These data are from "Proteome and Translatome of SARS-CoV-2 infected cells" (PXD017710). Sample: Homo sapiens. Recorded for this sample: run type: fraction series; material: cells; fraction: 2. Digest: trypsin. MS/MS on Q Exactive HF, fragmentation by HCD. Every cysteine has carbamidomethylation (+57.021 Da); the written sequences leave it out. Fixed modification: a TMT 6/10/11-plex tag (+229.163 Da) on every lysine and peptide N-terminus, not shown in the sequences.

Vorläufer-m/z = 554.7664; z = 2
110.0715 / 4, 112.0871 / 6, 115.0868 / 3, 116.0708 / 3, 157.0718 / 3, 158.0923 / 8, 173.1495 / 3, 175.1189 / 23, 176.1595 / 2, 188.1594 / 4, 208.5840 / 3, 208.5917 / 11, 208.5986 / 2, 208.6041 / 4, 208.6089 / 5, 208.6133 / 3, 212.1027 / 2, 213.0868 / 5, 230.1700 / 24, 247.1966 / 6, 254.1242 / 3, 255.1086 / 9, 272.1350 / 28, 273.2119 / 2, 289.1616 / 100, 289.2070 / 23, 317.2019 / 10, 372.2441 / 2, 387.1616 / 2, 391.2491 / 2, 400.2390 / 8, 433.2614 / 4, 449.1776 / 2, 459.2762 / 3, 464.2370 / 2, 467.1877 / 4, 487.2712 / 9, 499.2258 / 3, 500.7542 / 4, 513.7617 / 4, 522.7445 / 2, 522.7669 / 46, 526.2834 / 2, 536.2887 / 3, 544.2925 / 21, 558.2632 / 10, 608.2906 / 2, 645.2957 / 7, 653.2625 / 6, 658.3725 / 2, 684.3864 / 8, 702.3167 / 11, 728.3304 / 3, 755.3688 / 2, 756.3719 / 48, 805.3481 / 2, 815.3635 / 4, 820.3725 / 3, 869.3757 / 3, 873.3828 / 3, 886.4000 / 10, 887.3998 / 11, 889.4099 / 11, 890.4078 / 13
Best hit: SM[+15.9949]SGPDNR
Certainty: 0.99
Chemical formula: C40[13C]4H74N13[15N]O17S; Precursor error: +0.1 ppm; Share of listed intensity explained: 66%; Bonds covered: 6 of 7; Source protein: RNA-binding protein EWS (EWSR1, Q01844); Protein positions: 293-300; Observed mass: 1107.518 Da; Stretches of unproven order: P5-D6
Labelled peaks:
y1: 175.1189
y2: 289.1616
y5: 558.2632
y6: 645.2957
b1: 317.2019
b2: 464.2370
b4: 608.2906
b6: 820.3725
y1-NH3: 158.0923
y2-NH3: 272.1350
y3-NH3: 387.1616
y7-CH4SO: 728.3304
b2-CH4SO: 400.2390
b3-CH4SO: 487.2712
b4-CH4SO: 544.2925
b6-CH4SO: 756.3719
a1: 289.2070
prec-CH4SO 2+: 522.7669
immonium R-NH3: 112.0871
tag ion: 230.1700